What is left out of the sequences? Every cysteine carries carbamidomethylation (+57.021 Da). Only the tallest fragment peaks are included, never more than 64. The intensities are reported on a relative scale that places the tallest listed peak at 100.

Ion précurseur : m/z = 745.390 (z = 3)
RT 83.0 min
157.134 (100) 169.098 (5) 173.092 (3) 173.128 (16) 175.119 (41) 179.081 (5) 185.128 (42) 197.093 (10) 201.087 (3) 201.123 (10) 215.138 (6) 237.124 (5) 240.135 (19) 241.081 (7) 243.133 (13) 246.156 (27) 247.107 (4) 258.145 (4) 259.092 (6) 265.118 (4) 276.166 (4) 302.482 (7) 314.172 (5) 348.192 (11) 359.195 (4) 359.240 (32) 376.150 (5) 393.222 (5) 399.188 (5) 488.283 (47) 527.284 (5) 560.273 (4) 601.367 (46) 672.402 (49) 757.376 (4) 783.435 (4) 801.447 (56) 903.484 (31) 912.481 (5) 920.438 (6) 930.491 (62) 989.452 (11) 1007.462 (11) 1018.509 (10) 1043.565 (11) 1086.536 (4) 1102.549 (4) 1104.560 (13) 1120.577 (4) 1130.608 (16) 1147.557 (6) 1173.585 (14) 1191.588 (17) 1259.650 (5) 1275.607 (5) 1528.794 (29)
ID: AIYTEKPTAESLEEALELAR, probability 0.99
Chemical formula: C98H160N24O35
Monoisotopic mass: 2233.1478 Da
Backbone bonds with an ion: 14 of 19
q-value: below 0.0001
Order not shown by the fragments: A1-I2, T4-K6, P7-A9
What each peak is:
157.134 (100)[a2] 169.098 (5)[unknown] 173.092 (3)[internal-TA] 173.128 (16)[internal-SL-28] 175.119 (41)[y1] 179.081 (5)[unknown] 185.128 (42)[b2] 197.093 (10)[unknown] 201.087 (3)[internal-AE] 201.123 (10)[internal-SL] 215.138 (6)[internal-LE-28] 237.124 (5)[internal-YT-28] 240.135 (19)[internal-EK-18] 241.081 (7)[internal-EE-18] 243.133 (13)[internal-LE] 246.156 (27)[y2] 247.107 (4)[internal-YT-18] 258.145 (4)[internal-EK] 259.092 (6)[internal-EE] 265.118 (4)[internal-YT] 276.166 (4)[unknown] 302.482 (7)[unknown] 314.172 (5)[internal-EAL] 348.192 (11)[b3] 359.195 (4)[internal-TEK] 359.240 (32)[y3] 376.150 (5)[unknown] 393.222 (5)[unknown] 399.188 (5)[internal-PTAE] 488.283 (47)[y4] 527.284 (5)[unknown] 560.273 (4)[b5-18] 601.367 (46)[y5] 672.402 (49)[y6] 757.376 (4)[unknown] 783.435 (4)[y7-18] 801.447 (56)[y7] 903.484 (31)[unknown] 912.481 (5)[y8-18] 920.438 (6)[unknown] 930.491 (62)[y8] 989.452 (11)[unknown] 1007.462 (11)[unknown] 1018.509 (10)[unknown] 1043.565 (11)[y9] 1086.536 (4)[b10-18] 1102.549 (4)[unknown] 1104.560 (13)[b10] 1120.577 (4)[unknown] 1130.608 (16)[y10] 1147.557 (6)[unknown] 1173.585 (14)[b11-18] 1191.588 (17)[b11] 1259.650 (5)[y11] 1275.607 (5)[unknown] 1528.794 (29)[y14]

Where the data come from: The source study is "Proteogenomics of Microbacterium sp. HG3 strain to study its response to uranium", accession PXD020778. The sample was obtained from Microbacterium sp. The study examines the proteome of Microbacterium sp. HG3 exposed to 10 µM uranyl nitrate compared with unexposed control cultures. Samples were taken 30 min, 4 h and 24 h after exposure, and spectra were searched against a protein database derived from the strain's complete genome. Experimental condition: strain: HG3. Digestion enzyme: trypsin. Run on Q Exactive HF.